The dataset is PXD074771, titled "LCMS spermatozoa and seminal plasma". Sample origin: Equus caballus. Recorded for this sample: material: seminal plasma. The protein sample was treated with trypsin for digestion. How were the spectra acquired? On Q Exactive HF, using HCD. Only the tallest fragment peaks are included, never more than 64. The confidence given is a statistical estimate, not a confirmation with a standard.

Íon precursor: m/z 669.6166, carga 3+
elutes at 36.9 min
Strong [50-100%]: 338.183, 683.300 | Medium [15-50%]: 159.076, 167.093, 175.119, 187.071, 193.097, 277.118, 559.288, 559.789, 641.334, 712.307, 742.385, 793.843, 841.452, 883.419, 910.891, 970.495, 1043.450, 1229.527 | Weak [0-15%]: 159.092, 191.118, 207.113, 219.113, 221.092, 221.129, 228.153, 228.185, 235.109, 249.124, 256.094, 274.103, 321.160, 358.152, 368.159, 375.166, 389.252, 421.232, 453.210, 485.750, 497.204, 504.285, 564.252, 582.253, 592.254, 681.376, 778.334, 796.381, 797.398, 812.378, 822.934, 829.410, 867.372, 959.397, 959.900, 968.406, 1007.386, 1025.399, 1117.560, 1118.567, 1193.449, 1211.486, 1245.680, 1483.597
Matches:
* ADSFYH(+57.02)WC(+57.02)SLTEDYR | probable, 90%
Mods: carbamidomethylation on H6 and carbamidomethylation on C8
Precursor error: +0.7 ppm
Backbone bonds with an ion: 14 of 14
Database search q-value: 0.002
Species: Equus caballus
Residues whose order the peaks leave open: none
Peak assignments: {"y1": 175.119, "y2": 338.183, "y3": 453.210, "y4": 582.253, "y5": 683.300, "y6": 796.381, "y7": 883.419, "y8": 1043.450, "y9": 1229.527, "y10++": 712.307, "y11++": 793.843, "y12++": 867.372, "y13++": 910.891, "y14++": 968.406, "b2": 187.071, "b3": 274.103, "y2-NH3": 321.160, "y14-H2O++": 959.397, "b3-H2O": 256.094, "b9-H2O": 1193.449, "a2": 159.076, "internal-SF-CO": 207.113, "internal-SF": 235.109, "internal-YH(+57.02)": 358.152, "internal-SFYH(+57.02)": 592.254, "Imm-W": 159.092, "y14-H2O++ 13C": 959.900}